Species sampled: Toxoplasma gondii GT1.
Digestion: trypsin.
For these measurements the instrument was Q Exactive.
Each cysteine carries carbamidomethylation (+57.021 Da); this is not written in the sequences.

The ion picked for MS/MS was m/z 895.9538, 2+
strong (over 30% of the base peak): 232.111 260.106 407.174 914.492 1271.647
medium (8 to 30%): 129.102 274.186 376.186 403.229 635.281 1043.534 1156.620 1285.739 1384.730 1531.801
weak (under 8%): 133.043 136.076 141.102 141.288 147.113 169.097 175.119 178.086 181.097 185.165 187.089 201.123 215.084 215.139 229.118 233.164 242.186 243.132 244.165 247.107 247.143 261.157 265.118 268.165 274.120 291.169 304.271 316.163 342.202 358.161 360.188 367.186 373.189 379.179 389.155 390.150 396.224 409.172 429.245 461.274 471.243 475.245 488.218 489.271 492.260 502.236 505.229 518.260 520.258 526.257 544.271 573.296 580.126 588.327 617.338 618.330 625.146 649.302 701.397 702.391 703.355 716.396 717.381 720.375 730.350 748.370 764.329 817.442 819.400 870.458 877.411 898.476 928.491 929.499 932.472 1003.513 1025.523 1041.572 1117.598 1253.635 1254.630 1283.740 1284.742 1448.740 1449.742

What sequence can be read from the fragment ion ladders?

The precursor ion (m/z 895.9538, charge 2+) has a neutral mass of 1789.893 Da.

y series, C-terminal residue first, counted from water plus a proton (19.018):
y1 175.119: +156.101 = R
y2 274.186: +99.067 = V
y3 403.229: +129.043 = E
y4 518.260: +115.031 = D
y6 716.396: +198.136 = tentatively V + V
y7 817.442: +101.046 = T
y8 914.492: +97.050 = P
y9 1043.534: +129.042 = E
y10 1156.620: +113.086 = L/I
y11 1271.647: +115.027 = D
y12 1384.730: +113.083 = L/I
y13 1531.801: +147.071 = F
From the last y ion up to MH+: 259.10 = a gap, perhaps C(+57.02) + V, or M + Q

In the b series, reading runs from the N-terminus and begins at a proton (1.007):
b2 260.106: +259.099 = a gap, perhaps C(+57.02) + V, or M + Q
b3 407.174: +147.068 = F
b4 520.258: +113.084 = L/I
b5 635.281: +115.023 = D
b6 748.370: +113.089 = L/I
b7 877.411: +129.041 = E

So far the sequence reads <gap 259.099>FLDLEPT<gap 198.136>DEVR, with masses in place of the unread parts. Mass does not tell L from I, so L stands for either.

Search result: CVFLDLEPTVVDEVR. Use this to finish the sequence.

C(cam)V accounts for the 259.099 gap (calc. 259.099).
VV accounts for the 198.136 gap (calc. 198.137).
Whole peptide: calculated 1789.892 Da, measured 1789.893.

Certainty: very strong
Peak labels:
175.119  y1
274.186  y2
403.229  y3
518.260  y4
716.396  y6
817.442  y7
914.492  y8
1043.534  y9
1156.620  y10
1271.647  y11
1384.730  y12
1531.801  y13
260.106  b2
407.174  b3
520.258  b4
635.281  b5
748.370  b6
877.411  b7
1025.523  y9-H2O
1253.635  y11-H2O
1254.630  y11-NH3
133.043  a1
232.111  a2
379.179  a3
492.260  a4
720.375  a6
201.123  int(TV)
215.139  int(LE-CO)
229.118  int(LD)
233.164  int(FL-CO)
243.132  int(LE)
247.143  int(VF)
261.157  int(FL)
342.202  int(LDL)
358.161  int(DLE)
376.186  int(FLD)
471.243  int(LDLE)
489.271  int(FLDL)